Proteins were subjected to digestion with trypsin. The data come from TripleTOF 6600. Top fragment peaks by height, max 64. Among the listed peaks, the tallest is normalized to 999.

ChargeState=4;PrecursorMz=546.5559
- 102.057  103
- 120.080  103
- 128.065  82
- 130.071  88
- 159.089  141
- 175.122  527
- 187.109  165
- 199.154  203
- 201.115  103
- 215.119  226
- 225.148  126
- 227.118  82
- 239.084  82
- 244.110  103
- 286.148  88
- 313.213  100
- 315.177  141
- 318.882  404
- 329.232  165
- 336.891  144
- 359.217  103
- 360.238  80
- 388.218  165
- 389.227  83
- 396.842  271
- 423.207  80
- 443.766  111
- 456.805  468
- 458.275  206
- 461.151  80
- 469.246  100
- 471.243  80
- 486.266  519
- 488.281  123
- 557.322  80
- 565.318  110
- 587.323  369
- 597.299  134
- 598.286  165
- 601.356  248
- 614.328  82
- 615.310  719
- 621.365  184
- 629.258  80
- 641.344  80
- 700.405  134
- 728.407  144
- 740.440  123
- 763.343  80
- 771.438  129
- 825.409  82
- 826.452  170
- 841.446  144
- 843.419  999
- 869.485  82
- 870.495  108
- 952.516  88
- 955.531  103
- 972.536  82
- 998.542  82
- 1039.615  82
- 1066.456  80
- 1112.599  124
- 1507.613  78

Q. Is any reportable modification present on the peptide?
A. Nope.

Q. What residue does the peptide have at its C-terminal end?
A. R = arginine.

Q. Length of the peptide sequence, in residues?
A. Length: 18 residues.

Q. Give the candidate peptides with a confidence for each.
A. RSIEELDVLLEERIEALR - near certain, 99%

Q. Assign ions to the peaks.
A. 175.122 is y1, 227.118 is b2-NH3, 329.232 is a3, 443.766 is y7++, 458.275 is a4, 469.246 is b4-NH3, 486.266 is b4, 488.281 is y4, 597.299 is b5-H2O, 598.286 is b5-NH3, 601.356 is y5, 615.310 is b5, 621.365 is y10++, 728.407 is b6, 740.440 is y6-NH3, 825.409 is b7-H2O, 843.419 is b7, 869.485 is y7-NH3, 998.542 is y8-NH3

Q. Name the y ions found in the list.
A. y1, y4, y5, y7 and y10.

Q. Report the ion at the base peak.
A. Ion: b7. m/z: 843.419. Corresponds to the first 7 residues (RSIEELD), charge 1+.

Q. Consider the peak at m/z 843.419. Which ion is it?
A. That's b7 at m/z 843.419, in other words the first 7 residues (RSIEELD), charge 1+.

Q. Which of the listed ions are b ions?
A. b4, b5, b6 and b7.